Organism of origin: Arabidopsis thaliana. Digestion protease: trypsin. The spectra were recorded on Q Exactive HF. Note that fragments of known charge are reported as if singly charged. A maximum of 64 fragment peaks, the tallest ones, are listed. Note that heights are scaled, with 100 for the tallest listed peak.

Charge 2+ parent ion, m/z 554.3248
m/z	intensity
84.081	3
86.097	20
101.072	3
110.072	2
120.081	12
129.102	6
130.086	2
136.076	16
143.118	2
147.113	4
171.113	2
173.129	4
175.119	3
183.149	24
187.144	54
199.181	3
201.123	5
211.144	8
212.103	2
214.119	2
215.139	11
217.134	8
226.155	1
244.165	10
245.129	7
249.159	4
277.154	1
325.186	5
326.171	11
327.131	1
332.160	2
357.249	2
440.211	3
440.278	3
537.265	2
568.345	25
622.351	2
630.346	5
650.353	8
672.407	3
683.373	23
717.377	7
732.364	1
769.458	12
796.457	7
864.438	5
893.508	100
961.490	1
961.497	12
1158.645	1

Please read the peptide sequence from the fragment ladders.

The precursor at m/z 554.3248, charge 2+, has a neutral mass of 1106.635 Da.

Series: y; read from: C-terminus; start: water plus a proton (19.018):
y1 147.113: +128.095 = K
y2 244.165: +97.052 = P
y3 357.249: +113.084 = L/I
y5 568.345: +211.096 = a gap (could be N + P, in either order)
y6 683.373: +115.028 = D
y7 796.457: +113.084 = L/I
y8 893.508: +97.051 = P
Remainder from the last y ion to MH+: 214.13 = a gap (could be L/I + T, in either order)

Result: {214.13}PLD{211.096}LPK, incomplete where a mass is shown. Each L may be isoleucine.

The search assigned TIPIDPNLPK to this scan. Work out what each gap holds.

The gap of 214.13 is TI, calculated 214.132.
The gap of 211.096 is PN, calculated 211.096.
Peptide mass: 1106.634 Da (calculated).

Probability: 0.99
Annotated peaks: 84.081 (imm. K-NH3) | 86.097 (imm. L/I) | 129.102 (y1-H2O+) | 130.086 (y1-NH3+) | 147.113 (y1+) | 183.149 (int. IP-CO) | 187.144 (a2+) | 211.144 (int. IP) | 212.103 (int. PN) | 215.139 (b2+) | 226.155 (y2-H2O+) | 244.165 (y2+) | 325.186 (int. PNL) | 326.171 (int. PID) | 327.131 (int. DPN) | 357.249 (y3+) | 440.211 (int. IDPN) | 537.265 (int. PIDPN) | 568.345 (y5+) | 650.353 (int. PIDPNL) | 683.373 (y6+) | 796.457 (y7+) | 893.508 (y8+)